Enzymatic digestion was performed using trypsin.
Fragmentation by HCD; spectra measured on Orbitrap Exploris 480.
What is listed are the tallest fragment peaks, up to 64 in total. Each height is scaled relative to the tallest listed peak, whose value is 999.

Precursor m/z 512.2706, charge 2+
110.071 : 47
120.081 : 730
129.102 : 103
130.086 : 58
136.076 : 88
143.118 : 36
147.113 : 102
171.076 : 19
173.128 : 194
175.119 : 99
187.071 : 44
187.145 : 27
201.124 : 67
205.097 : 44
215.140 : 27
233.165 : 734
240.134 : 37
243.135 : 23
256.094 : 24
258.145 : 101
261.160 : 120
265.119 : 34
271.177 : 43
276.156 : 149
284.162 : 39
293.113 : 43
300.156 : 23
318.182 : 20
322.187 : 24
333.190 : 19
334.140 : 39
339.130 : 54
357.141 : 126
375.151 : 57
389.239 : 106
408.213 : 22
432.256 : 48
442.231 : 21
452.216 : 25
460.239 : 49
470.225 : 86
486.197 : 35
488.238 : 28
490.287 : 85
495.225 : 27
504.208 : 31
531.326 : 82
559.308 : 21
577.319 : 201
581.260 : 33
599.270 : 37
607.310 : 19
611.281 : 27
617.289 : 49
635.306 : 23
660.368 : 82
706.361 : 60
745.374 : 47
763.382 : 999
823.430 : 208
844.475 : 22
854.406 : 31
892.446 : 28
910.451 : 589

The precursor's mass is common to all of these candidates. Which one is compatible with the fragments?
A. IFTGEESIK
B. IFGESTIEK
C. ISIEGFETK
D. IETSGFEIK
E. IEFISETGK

Option B, IFGESTIEK. In terms of matched b and y ions, the counts are 4 for A, 11 for B, 4 for C, 6 for D and 3 for E.

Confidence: near certain
Ion assignments: 763.382 = y7, 233.165 = a2, 120.081 = F immonium, 910.451 = y8, 577.319 = y5, 276.156 = y2, 261.160 = b2, 389.239 = y3, 129.102 = y1-H2O, 147.113 = y1, 258.145 = y2-H2O, 490.287 = y4, 706.361 = y6, 130.086 = y1-NH3, 375.151 = int. GEST, 617.289 = b6-H2O, 745.374 = y7-H2O, 205.097 = int. FG, 187.071 = int. GE, 334.140 = int. FGE, 892.446 = y8-H2O, 215.140 = int. TI, 187.145 = int. TI-CO, 243.135 = int. IE, 635.306 = b6, 559.308 = y5-H2O, 318.182 = b3, 607.310 = a6
Probably co-isolated: TVYEVVTGR [z=2] - 175.119 = y1, 201.124 = b2, 333.190 = y3, 432.256 = y4, 531.326 = y5, 660.368 = y6, 823.430 = y7